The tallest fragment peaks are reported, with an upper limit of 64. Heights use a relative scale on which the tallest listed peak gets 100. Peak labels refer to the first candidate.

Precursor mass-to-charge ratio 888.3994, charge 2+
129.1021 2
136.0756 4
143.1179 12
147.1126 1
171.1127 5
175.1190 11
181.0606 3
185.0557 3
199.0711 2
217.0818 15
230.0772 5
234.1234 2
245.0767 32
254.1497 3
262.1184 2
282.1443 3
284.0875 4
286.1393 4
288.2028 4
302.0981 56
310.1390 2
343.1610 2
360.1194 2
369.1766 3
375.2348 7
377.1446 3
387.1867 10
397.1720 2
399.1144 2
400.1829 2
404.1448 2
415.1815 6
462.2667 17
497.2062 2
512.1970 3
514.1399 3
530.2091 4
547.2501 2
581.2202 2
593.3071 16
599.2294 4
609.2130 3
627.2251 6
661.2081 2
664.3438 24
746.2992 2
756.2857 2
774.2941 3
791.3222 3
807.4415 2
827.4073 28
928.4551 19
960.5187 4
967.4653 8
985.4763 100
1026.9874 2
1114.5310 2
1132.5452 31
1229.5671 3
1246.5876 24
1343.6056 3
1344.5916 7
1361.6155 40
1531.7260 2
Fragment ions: 175.1190 is y1, 288.2028 is y2, 375.2348 is y3, 462.2667 is y4, 593.3071 is y5, 664.3438 is y6, 827.4073 is y7, 928.4551 is y8, 985.4763 is y9, 1132.5452 is y10, 1246.5876 is y11, 1361.6155 is y12, 1531.7260 is y14, 245.0767 is b2, 302.0981 is b3, 415.1815 is b4, 530.2091 is b5, 791.3222 is b7, 967.4653 is y9-H2O, 1114.5310 is y10-H2O, 1229.5671 is y11-NH3, 1343.6056 is y12-H2O, 1344.5916 is y12-NH3, 284.0875 is b3-H2O, 397.1720 is b4-H2O, 512.1970 is b5-H2O, 627.2251 is b6-NH3, 774.2941 is b7-NH3, 217.0818 is a2, 387.1867 is a4, 143.1179 is internal-GI-CO, 171.1127 is internal-GI, 230.0772 is internal-DN, 234.1234 is internal-NF-CO, 262.1184 is internal-NF, 286.1393 is internal-GID, 343.1610 is internal-IDN, 377.1446 is internal-DNF, 400.1829 is internal-GIDN, 136.0756 is Y immonium
Call: DEGIDNFGTYAMSSLR
Reliability: 0.99
Mods: none
Calculated monoisotopic mass: 1774.7832 Da
Precursor mass error: +0.6 ppm
From protein: Dimethylglycine dehydrogenase, mitochondrial (dmgdh, A0A8C4DC00)
Protein's organism: Dicentrarchus labrax
Residues whose order the peaks leave open: D1-E2

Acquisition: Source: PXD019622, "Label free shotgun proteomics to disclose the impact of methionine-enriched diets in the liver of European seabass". Organism(s): Dicentrarchus labrax. Experimental condition: material: liver; time: 85 days of feeding. Digestion protease: trypsin. Instrument = Q Exactive.